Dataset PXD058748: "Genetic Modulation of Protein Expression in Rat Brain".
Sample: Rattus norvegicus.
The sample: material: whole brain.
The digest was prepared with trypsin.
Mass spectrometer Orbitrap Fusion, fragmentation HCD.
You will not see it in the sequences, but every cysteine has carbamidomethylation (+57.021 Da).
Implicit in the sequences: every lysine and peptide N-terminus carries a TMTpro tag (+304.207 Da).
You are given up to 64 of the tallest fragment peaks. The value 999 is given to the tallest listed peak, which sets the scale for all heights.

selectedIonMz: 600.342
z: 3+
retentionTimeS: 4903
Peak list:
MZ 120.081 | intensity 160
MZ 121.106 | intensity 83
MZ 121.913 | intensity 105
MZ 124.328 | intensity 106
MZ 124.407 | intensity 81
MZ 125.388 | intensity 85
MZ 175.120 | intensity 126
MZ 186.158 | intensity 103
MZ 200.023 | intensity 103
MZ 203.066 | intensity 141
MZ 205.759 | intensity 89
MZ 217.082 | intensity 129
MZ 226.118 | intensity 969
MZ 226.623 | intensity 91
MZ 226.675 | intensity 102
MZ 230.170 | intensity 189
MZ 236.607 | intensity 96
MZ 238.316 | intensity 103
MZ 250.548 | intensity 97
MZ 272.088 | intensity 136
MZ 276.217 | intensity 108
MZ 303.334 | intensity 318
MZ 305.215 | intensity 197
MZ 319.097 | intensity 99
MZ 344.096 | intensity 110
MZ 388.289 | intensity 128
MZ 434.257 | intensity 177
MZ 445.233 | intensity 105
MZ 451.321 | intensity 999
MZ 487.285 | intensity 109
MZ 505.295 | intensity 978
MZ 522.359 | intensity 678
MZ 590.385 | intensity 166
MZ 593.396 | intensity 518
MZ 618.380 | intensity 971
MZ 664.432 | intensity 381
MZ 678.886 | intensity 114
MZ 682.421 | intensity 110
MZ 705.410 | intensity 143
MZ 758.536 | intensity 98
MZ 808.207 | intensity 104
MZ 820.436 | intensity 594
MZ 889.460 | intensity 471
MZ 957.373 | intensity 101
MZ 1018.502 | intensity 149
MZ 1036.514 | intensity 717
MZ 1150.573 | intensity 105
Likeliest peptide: EAISDSEVAAAK (prob. 99%)
Modifications: only the fixed ones
Molecular formula: C65[13C]14H133N15[15N]4O27
Bond coverage: 10 of 11
Neutral mass: 1798.004 Da
What each peak is: 451.321: y1, 505.295: b2, 618.380: b3, 1036.514: b7, 522.359: y2, 820.436: b5, 593.396: y3, 889.460: b6-H2O, 664.432: y4, 305.215: tag ion, 434.257: b1, 590.385: a3, 1018.502: b7-H2O, 705.410: b4, 203.066: int SD, 217.082: int SE, 487.285: b2-H2O